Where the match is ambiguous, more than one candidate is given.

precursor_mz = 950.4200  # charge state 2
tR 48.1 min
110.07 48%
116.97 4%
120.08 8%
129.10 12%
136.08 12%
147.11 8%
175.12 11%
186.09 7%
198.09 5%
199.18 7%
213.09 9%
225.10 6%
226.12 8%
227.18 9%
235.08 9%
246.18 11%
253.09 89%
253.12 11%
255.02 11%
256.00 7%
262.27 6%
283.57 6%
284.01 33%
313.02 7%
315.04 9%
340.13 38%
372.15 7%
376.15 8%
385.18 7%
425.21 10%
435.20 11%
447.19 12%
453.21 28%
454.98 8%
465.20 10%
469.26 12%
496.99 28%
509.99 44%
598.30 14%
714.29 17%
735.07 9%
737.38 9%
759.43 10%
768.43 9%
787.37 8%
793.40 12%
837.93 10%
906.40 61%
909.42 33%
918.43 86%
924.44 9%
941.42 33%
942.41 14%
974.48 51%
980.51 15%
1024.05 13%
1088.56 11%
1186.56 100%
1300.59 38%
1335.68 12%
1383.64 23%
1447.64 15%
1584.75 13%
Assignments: y1 = 175.12, y3 = 469.26, y4 = 598.30, y7 = 974.48, y9 = 1186.56, y10 = 1300.59, y11 = 1447.64, b2 = 253.09, b3 = 340.13, b4 = 453.21, b6 = 714.29, y6-H2O = 793.40, y11-CH4SO = 1383.64, b2-H2O = 235.08, b4-H2O = 435.20, a2 = 225.10, parent-CH4SO++ = 918.43, parent-H2O++ = 941.42, internal-PD = 213.09, internal-PDY = 376.15, H immonium = 110.07, F immonium = 120.08, Y immonium = 136.08
Interpretation: HDSIM[Oxidation]NPDYNVEFFR (99%)
Modified residues: oxidation on M5
Mass error: -0.2 ppm
Share of listed intensity explained: 56%
Bond coverage: 9 of 14
Protein's organism: Homo sapiens
Observed mass: 1898.825 Da
Order not shown by the fragments: H1-D2, P7-D8, Y9-V11

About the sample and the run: The sample material stems from Homo sapiens. Fragmentation method: HCD.